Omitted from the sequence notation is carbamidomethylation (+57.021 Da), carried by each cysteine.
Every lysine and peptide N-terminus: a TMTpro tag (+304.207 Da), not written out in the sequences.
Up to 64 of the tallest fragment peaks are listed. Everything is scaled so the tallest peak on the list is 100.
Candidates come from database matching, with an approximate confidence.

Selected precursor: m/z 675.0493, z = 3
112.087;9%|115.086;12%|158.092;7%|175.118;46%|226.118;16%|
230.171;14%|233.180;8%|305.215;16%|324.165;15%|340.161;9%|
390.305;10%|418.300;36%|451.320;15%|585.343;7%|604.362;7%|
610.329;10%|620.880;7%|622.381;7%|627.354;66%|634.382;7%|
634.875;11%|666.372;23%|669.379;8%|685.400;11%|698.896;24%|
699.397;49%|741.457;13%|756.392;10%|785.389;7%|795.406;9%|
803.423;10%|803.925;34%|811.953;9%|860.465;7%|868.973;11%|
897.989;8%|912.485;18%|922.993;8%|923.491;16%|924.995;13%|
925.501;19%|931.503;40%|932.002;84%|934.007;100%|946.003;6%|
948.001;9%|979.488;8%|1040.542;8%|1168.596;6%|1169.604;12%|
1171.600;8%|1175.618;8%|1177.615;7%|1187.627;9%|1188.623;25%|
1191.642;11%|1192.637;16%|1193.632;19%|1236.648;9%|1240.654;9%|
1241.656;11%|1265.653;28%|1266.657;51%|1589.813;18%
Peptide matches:
#1 LPSRPGAQGVEPQNLR: confident
Molecular formula: C81[13C]7H148N26[15N]2O26
Mass error: -1.7 ppm
Backbone bonds with an ion: 8 of 15
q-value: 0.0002
From protein: Transcriptional repressor p66-beta (GATAD2B, Q8WXI9)
Position in protein: 225-240
Protein's organism: Homo sapiens
Stretches of unproven order: P2-R4, G6-A7, G9-V10, P12-L15
Explained peaks: {"112.087": "imm. R-NH3", "158.092": "y1-NH3", "175.118": "y1", "226.118": "int(PGA)", "305.215": "tag ion", "340.161": "int(PQN)", "390.305": "a1", "418.300": "b1", "610.329": "y5-NH3", "627.354": "y5", "669.379": "precursor-NH3^3", "698.896": "b11^2", "741.457": "b4-NH3", "756.392": "y6", "803.423": "y15^2", "912.485": "y8", "1040.542": "y9", "1168.596": "y11", "1265.653": "y12"}

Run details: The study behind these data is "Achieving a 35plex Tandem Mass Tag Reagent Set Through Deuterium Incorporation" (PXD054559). In terms of species, the sample is from Homo sapiens. Experimental condition: material: cells. Digestion of the proteins employed trypsin. These are HCD spectra.